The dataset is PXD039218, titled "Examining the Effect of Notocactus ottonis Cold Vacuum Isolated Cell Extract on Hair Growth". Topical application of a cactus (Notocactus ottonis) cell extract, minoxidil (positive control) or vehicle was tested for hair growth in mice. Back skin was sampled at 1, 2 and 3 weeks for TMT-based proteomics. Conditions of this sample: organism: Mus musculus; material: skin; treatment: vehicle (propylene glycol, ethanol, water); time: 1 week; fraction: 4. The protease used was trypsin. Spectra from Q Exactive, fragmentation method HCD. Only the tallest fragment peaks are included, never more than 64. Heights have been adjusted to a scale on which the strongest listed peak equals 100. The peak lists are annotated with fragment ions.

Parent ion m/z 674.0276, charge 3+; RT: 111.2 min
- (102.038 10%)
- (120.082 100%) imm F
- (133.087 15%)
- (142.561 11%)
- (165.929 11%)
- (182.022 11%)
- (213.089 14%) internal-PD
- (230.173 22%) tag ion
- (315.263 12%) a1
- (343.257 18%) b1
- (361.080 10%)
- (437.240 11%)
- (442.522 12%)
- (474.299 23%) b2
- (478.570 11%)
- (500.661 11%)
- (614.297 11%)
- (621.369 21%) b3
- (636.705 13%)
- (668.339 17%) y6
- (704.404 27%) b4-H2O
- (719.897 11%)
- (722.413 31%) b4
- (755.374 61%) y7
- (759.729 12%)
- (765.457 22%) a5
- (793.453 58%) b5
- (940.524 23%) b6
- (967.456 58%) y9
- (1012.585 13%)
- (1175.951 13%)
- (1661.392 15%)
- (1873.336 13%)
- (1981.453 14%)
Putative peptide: [+229.1629]-LMFTAFLPDSTGSFTR
Estimated confidence: 99%
Modified residues: a TMT 6/10/11-plex tag on the N-terminus | Molecular formula: C90[13C]4H143N20[15N]O26S | Calculated monoisotopic mass: 2019.0338 Da | Mass error: +13.4 ppm | Cleavages seen: 9 of 15 | From protein: Nuclear factor NF-kappa-B p105 subunit (Nfkb1, P25799) | Precursor neutral mass: 2019.061 Da | Residues whose order the peaks leave open: P8-D9, T11-R16